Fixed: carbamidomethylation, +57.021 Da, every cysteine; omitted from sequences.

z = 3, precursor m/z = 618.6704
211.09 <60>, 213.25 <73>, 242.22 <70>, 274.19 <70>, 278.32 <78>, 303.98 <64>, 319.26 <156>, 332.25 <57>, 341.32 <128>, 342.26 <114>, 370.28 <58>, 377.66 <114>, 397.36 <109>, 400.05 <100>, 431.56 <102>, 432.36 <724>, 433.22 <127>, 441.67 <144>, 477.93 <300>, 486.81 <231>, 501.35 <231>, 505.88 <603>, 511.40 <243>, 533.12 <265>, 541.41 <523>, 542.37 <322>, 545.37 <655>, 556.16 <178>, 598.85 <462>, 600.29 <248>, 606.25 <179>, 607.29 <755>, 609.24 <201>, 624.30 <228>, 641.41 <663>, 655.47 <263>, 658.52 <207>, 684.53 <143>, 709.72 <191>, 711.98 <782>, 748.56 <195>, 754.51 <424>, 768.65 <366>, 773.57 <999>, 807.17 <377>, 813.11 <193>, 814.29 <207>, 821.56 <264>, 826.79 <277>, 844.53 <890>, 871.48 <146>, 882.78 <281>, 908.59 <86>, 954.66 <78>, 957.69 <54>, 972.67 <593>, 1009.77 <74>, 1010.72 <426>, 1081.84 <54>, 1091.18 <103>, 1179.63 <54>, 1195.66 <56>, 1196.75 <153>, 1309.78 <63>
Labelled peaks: {"319.26": "y3", "432.36": "y4", "545.37": "y5", "658.52": "y6", "773.57": "y7", "844.53": "y8", "972.67": "y9", "486.81": "y9 2+", "607.29": "y11 2+", "821.56": "y15 2+", "213.25": "b2", "341.32": "b3", "641.41": "b6", "754.51": "b7", "441.67": "b8 2+", "1010.72": "b9", "505.88": "b9 2+", "1081.84": "b10", "541.41": "b10 2+", "598.85": "b11 2+", "1309.78": "b12", "655.47": "b12 2+", "711.98": "b13 2+", "768.65": "b14 2+", "954.66": "y9-H2O", "748.56": "y14-H2O 2+", "1179.63": "b11-NH3", "1196.75": "b11 or y11-NH3", "433.22": "y4 13C"}
Assignment: VLQNGELQQADILIDGK, 99%
Intensity explained: 66%; Cleavages seen: 11 of 16; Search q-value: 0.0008; Neutral mass: 1852.989 Da; Stretches of unproven order: V1-L2, N4-E6, D15-K17

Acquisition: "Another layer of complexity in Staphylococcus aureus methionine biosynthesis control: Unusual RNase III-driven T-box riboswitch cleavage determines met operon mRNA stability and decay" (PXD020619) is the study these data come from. Species of origin: Staphylococcus aureus subsp. aureus str. Newman. Sample details: strain: Newman; material: cells; medium: chemically defined medium without methionine; treatment: methionine addition after methionine deprivation; dose: 10 mM methionine. Enzyme used for proteolysis: trypsin. Low-resolution MS/MS; allow 0.5 m/z on fragment masses.